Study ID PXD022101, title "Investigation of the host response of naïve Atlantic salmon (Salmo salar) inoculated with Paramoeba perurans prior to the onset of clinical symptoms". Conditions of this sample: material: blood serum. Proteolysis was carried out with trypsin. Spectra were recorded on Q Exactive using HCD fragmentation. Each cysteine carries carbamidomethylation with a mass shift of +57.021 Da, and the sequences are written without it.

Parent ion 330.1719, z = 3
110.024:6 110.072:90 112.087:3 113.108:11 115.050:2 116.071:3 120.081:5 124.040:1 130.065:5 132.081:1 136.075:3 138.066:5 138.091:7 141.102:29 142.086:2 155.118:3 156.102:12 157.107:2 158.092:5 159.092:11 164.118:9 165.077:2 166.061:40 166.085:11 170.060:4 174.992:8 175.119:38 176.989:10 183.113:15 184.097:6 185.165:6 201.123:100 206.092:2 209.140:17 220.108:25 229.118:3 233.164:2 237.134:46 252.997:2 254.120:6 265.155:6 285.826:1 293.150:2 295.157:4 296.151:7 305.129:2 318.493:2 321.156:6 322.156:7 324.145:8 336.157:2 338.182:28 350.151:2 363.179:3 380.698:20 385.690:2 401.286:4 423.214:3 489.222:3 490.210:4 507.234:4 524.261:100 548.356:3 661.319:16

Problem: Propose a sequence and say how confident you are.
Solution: DLVHWYR [very high, 99%]

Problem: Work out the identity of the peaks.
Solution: imm H 110.072, imm R-NH3 112.087, imm Y 136.075, y1-H2O 157.107, y1-NH3 158.092, imm W 159.092, y1 175.119, a2 201.123, int VH-CO 209.140, b2 229.118, int VH 237.134, y3-NH3++ 254.120, int HW-CO 296.151, y2-NH3 321.156, int WY-CO 322.156, int HW 324.145, y2 338.182, int WY 350.151, y5++ 380.698, int VHW 423.214, y3-NH3 507.234, y3 524.261, y4 661.319

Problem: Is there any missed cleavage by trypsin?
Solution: Missed cleavages: none.

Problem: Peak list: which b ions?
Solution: b2.

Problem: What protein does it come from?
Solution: Plasma protease C1 inhibitor isoform X1 (LOC106609962, A0ABM3F5N5), residues 140 to 146.